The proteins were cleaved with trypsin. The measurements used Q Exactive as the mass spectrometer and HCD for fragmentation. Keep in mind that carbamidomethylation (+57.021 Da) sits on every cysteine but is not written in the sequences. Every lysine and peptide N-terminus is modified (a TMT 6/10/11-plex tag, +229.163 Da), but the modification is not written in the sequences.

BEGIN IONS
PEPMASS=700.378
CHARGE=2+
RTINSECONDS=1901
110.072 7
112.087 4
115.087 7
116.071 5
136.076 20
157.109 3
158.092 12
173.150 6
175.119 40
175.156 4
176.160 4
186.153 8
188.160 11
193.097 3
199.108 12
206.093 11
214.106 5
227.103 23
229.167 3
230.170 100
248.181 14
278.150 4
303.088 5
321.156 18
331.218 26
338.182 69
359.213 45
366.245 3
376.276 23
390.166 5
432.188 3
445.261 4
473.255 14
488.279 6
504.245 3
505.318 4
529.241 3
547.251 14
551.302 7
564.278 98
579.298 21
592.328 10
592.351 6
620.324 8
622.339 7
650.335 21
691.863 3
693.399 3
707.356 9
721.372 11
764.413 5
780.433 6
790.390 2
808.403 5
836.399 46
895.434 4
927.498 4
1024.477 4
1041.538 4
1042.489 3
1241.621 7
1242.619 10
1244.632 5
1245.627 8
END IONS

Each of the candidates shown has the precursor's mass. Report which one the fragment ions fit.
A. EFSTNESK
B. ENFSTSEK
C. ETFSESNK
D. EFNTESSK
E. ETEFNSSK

B, ENFSTSEK. Ion types: b and y; matched: 6 for A, 14 for B, 4 for C, 7 for D and 4 for E.

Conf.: 0.99
Interpreted peaks: 376.276 (y1), 505.318 (y2), 592.351 (y3), 693.399 (y4), 780.433 (y5), 927.498 (y6), 1041.538 (y7), 359.213 (b1), 473.255 (b2), 620.324 (b3), 707.356 (b4), 808.403 (b5), 895.434 (b6), 1024.477 (b7), 790.390 (b5-H2O), 331.218 (a1), 445.261 (a2), 592.328 (a3), 691.863 (prec-NH3^2), 230.170 (whole tag)